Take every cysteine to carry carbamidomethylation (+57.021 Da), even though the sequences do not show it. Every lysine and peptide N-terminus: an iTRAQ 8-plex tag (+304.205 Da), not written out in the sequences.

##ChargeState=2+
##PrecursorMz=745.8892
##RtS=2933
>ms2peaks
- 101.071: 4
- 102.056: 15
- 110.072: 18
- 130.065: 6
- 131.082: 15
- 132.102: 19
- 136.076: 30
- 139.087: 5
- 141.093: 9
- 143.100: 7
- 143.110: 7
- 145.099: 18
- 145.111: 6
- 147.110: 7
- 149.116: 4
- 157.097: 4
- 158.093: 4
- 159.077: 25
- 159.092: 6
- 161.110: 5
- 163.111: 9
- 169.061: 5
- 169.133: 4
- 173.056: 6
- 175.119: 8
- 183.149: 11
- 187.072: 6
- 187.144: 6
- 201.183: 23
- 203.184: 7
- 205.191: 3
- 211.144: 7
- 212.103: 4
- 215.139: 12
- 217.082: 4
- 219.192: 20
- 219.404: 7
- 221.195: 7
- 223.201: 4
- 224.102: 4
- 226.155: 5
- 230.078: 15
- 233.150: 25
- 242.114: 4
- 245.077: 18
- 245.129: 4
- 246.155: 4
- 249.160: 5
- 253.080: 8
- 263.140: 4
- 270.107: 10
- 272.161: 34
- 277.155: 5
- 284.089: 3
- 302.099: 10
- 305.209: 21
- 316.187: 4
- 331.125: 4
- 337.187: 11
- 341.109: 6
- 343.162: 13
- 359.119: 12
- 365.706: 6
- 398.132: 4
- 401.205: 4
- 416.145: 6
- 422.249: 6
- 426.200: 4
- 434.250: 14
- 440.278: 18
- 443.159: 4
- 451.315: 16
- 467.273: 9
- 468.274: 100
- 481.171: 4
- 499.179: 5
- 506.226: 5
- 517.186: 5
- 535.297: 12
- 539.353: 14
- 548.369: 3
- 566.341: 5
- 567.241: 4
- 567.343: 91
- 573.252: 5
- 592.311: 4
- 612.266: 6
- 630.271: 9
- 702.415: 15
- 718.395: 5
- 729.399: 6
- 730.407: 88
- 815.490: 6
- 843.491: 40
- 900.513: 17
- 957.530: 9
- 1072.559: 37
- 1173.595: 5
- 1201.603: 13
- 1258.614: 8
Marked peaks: 132.10 -> y1+ | 233.15 -> y2+ | 468.27 -> b1+ | 567.34 -> b2+ | 730.41 -> b3+ | 843.49 -> b4+ | 900.51 -> b5+ | 957.53 -> b6+ | 1072.56 -> b7+ | 1201.60 -> b8+ | 1258.61 -> b9+ | 215.14 -> y2-H2O+ | 272.16 -> y3-H2O+ | 401.21 -> y4-H2O+ | 573.25 -> y6-H2O+ | 630.27 -> y7-H2O+ | 440.28 -> a1+ | 539.35 -> a2+ | 702.42 -> a3+ | 815.49 -> a4+ | 131.08 -> int GT-CO | 159.08 -> int GT | 169.06 -> int EG-H2O | 173.06 -> int GD | 187.07 -> int EG | 217.08 -> int DE-CO | 230.08 -> int GGD | 245.08 -> int DE | 249.16 -> int YL-CO | 263.14 -> int VY | 277.16 -> int YL | 284.09 -> int GDE-H2O | 302.10 -> int GDE | 343.16 -> int LGGD | 359.12 -> int GGDE | 102.06 -> immonium E | 136.08 -> immonium Y
Possible peptides:
#1 YVYLGGDEGTL, high, 99%
Chemical formula: C61[13C]7H103N14[15N]O22; Mass error: +2.1 ppm; Intensity explained: 63%; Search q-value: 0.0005; Precursor neutral mass: 1489.764 Da; Order not fixed by the main ion series: none

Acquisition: Sample organism: Penaeus vannamei. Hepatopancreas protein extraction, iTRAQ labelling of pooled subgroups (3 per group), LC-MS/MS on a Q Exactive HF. Conditions of this sample: material: hepatopancreas; treatment: white spot syndrome virus infection; time: 12 h post infection. For digestion, trypsin was used. Instrument of acquisition: Q Exactive HF.